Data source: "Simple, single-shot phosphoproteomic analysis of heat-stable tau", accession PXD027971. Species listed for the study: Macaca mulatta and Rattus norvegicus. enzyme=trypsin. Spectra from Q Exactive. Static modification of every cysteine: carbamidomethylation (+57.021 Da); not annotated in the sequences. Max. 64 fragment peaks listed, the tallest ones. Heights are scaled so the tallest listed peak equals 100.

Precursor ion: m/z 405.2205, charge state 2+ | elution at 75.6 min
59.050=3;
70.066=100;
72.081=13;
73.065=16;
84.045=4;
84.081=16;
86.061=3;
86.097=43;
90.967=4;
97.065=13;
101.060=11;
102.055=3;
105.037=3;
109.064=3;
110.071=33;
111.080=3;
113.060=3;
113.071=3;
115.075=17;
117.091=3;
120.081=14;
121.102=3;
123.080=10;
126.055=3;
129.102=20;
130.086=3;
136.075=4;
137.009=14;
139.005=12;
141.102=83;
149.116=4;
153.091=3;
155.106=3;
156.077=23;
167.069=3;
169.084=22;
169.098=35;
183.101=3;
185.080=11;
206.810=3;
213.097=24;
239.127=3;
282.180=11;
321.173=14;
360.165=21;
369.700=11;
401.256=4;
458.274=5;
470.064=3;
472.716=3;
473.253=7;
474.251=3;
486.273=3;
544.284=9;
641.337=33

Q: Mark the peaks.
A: 156.08: y1 +H; 213.10: y2 +G; 360.17: y3 +F; 473.25: y4 +L; 544.28: y5 +A; 641.34: y6 +P; 321.17: y6^2+; 369.70: y7^2+ +P; 169.10: b2 +AP; 141.10: a2; 282.18: int(PAL); 486.27: int(PALFG); 70.07: Imm-P; 86.10: Imm-L/I; 110.07: Imm-H; 120.08: Imm-F

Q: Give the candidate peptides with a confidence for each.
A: APPALFGH
Confidence: confident

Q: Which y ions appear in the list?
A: y1, y2, y3, y4, y5, y6 and y7.

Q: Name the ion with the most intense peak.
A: Peak at m/z 70.066, assigned Imm-P: the immonium ion of proline.

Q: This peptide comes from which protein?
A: Microtubule-associated protein (MAP2, F6Y384, Macaca mulatta), residues 221 to 228; it is shared, with other genes numbering 1.